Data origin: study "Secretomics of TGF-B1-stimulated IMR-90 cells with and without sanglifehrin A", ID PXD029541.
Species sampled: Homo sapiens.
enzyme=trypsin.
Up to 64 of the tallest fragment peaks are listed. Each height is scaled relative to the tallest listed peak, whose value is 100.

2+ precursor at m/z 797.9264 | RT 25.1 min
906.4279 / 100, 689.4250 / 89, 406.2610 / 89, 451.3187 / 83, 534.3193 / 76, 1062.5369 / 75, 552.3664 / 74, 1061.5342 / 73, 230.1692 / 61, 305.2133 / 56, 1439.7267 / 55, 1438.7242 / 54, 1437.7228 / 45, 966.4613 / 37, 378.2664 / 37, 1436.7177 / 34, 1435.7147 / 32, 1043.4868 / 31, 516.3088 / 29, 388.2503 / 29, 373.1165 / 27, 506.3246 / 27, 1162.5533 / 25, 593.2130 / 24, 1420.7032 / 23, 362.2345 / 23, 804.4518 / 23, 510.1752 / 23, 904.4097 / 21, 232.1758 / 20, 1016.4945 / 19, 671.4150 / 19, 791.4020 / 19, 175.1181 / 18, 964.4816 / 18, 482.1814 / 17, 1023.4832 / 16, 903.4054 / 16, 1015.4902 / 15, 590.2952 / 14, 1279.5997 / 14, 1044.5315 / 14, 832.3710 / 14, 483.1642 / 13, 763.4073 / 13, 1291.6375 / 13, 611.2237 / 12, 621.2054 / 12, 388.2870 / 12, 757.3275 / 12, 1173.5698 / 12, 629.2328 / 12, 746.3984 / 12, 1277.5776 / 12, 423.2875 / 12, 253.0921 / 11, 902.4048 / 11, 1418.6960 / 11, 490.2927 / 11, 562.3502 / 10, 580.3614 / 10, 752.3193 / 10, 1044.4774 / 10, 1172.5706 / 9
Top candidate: (tmtpro)-TQPC(cam)DHTK(tmtpro), 99%
Bonds covered: 7 of 7 | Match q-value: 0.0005
Fragment assignments:
253.0921 int DH
305.2133 whole tag
373.1165 int PC(cam)D
378.2664 a1
406.2610 b1
451.3187 y1
506.3246 a2
510.1752 int PC(cam)DH
516.3088 b2-H2O
534.3193 b2
552.3664 y2
611.2237 int PC(cam)DHT
671.4150 y3-H2O
689.4250 y3
763.4073 a4
791.4020 b4
804.4518 y4
906.4279 b5
964.4816 y5
1015.4902 a6
1016.4945 a6 isotope
1043.4868 b6
1061.5342 y6
1062.5369 y6 isotope
1172.5706 y7-NH3
1173.5698 y7-NH3 isotope